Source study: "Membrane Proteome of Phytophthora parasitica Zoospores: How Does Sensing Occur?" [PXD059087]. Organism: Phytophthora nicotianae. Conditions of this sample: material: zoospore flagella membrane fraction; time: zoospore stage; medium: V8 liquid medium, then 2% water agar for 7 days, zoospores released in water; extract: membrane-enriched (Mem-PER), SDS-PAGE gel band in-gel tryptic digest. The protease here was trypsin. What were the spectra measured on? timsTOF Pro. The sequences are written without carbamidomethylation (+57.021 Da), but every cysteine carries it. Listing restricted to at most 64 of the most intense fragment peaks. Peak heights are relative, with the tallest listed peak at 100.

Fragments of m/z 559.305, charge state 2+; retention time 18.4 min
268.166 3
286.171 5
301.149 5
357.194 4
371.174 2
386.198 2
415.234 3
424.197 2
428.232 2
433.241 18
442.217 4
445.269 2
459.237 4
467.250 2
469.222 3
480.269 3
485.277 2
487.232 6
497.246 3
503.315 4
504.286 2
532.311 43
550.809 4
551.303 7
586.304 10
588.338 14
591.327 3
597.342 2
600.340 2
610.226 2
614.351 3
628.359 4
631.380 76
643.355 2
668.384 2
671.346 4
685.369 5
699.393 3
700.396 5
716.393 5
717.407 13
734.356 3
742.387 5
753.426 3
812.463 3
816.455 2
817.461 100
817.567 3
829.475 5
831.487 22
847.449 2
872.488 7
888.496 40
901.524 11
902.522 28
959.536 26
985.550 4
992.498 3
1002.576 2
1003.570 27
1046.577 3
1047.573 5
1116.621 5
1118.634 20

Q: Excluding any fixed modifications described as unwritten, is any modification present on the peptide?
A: None.

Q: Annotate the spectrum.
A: 433.241 y5, 532.311 y6, 631.380 y7, 817.461 y8, 888.496 y9, 959.536 y10, 480.269 y10++, 1046.577 y11, 301.149 b4, 487.232 b5, 586.304 b6, 685.369 b7, 742.387 b8, 415.234 y5-H2O, 614.351 y7-NH3, 469.222 b5-H2O, 459.237 a5, 357.194 int(AWV), 428.232 int(AAWV)

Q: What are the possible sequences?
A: ASAAWVVGSAAK
Conf.: very strong

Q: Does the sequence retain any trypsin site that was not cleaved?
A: None present.

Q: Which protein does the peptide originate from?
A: Nucleotide exchange factor SIL1 (L914_06525, W2NM92), residues 296 to 307; number of other genes with the same peptide: 4.